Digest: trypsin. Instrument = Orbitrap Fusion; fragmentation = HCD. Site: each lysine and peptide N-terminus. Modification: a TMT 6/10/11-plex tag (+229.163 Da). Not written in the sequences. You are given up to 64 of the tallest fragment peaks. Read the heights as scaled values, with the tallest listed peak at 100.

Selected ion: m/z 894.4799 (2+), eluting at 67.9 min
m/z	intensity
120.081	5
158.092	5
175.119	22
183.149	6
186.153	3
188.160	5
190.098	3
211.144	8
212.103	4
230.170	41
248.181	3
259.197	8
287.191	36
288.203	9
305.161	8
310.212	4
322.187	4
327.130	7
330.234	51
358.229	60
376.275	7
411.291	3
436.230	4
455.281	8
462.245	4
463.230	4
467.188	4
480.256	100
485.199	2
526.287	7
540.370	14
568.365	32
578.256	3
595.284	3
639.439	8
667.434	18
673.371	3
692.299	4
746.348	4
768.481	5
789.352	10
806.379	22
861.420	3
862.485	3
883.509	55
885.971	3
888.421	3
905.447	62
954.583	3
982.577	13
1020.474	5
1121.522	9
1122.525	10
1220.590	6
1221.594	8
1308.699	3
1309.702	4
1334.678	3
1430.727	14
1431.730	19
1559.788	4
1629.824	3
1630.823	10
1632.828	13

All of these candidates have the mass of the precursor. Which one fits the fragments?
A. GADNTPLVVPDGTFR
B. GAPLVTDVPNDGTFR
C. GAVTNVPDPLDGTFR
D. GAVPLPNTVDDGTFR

Answer: B

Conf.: 99%
Peaks accounted for:
* 120.081 = imm. F
* 158.092 = y1-NH3
* 175.119 = y1
* 183.149 = PL-CO internal
* 211.144 = PL internal
* 212.103 = PN internal
* 230.170 = whole tag
* 259.197 = a1
* 287.191 = b1
* 305.161 = y2-NH3
* 310.212 = PLV internal
* 322.187 = y2
* 327.130 = PND internal
* 330.234 = a2
* 358.229 = b2
* 455.281 = b3
* 462.245 = y4-H2O
* 463.230 = y4-NH3
* 480.256 = y4
* 485.199 = PNDGT internal
* 526.287 = PLVTD internal
* 540.370 = a4
* 568.365 = b4
* 578.256 = y5-NH3
* 595.284 = y5
* 639.439 = a5
* 667.434 = b5
* 692.299 = y6-NH3
* 768.481 = b6
* 789.352 = y7-NH3
* 806.379 = y7
* 883.509 = b7
* 885.971 = precursor-NH3²⁺
* 888.421 = y8-NH3
* 905.447 = y8
* 954.583 = a8
* 982.577 = b8
* 1020.474 = y9
* 1121.522 = y10
* 1122.525 = y10 isotope
* 1220.590 = y11
* 1221.594 = y11 isotope
* 1308.699 = b11
* 1309.702 = b11 isotope
* 1430.727 = y13
* 1431.730 = y13 isotope